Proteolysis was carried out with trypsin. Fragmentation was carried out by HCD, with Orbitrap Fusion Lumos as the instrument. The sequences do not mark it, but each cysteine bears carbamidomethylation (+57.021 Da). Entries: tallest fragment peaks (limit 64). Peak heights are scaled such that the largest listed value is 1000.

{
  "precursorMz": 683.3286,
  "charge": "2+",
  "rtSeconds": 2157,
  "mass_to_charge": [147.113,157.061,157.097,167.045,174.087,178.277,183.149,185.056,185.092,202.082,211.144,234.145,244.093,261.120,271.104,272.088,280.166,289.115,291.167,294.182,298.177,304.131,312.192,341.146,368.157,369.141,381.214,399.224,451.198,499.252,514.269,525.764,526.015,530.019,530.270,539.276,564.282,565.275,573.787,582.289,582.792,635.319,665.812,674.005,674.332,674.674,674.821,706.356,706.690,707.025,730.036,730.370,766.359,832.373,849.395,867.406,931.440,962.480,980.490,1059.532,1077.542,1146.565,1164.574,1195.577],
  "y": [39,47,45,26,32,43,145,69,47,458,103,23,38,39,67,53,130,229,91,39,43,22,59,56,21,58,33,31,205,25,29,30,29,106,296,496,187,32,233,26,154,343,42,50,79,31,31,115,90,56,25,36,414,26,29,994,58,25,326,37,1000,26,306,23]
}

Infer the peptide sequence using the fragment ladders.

The uncharged mass of the precursor at m/z 683.3286 (2+) is 1364.643 Da.

y ladder, read from the C-terminal end, beginning with water plus a proton (19.018):
y1 147.113: +128.095 = K
y2 234.145: +87.032 = S
y3 291.167: +57.022 = G
y4 451.198: +160.031 = C(+57.02)
y5 564.282: +113.084 = L/I
y6 635.319: +71.037 = A
y7 766.359: +131.040 = M
y8 867.406: +101.047 = T
y9 980.490: +113.084 = L/I
y10 1077.542: +97.052 = P
y11 1164.574: +87.032 = S
Whole peptide (MH+) minus the last y ion: 201.08 = a mass that would fit N + S

b ions read from the N-terminal end; the starting point is a proton (1.007):
b2 202.082: +201.075 = a mass that would fit N + S
b3 289.115: +87.033 = S
b5 499.252: +210.137 = a mass that would fit L/I + P

So far the sequence reads [gap 201.075]SPLTMALCGSK, with masses in place of the unread parts. Read L as L or I.

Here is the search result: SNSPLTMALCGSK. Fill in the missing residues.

SN accounts for the 201.075 gap (calc. 201.075).
Peptide mass: 1364.643 Da (calculated).

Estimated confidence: 0.99
Fragment matches: 147.113 y1 | 157.097 int(SP-CO) | 174.087 a2 | 183.149 int(PL-CO) | 185.056 b2-NH3 | 185.092 int(SP) | 202.082 b2 | 211.144 int(PL) | 234.145 y2 | 261.120 a3 | 271.104 b3-H2O | 272.088 b3-NH3 | 280.166 int(SPL-H2O) | 289.115 b3 | 291.167 y3 | 294.182 int(PLT-H2O) | 298.177 int(SPL) | 304.131 int(TMA) | 312.192 int(PLT) | 368.157 b4-H2O | 369.141 b4-NH3 | 399.224 int(SPLT) | 451.198 y4 | 499.252 b5 | 514.269 int(PLTMA) | 530.270 y10-H2O++ | 539.276 y10++ | 564.282 y5 | 573.787 y11-H2O++ | 582.289 b6-H2O | 582.792 y11++ | 635.319 y6 | 674.821 p-NH3++ | 766.359 y7 | 849.395 y8-H2O | 867.406 y8 | 962.480 y9-H2O | 980.490 y9 | 1059.532 y10-H2O | 1077.542 y10 | 1146.565 y11-H2O | 1164.574 y11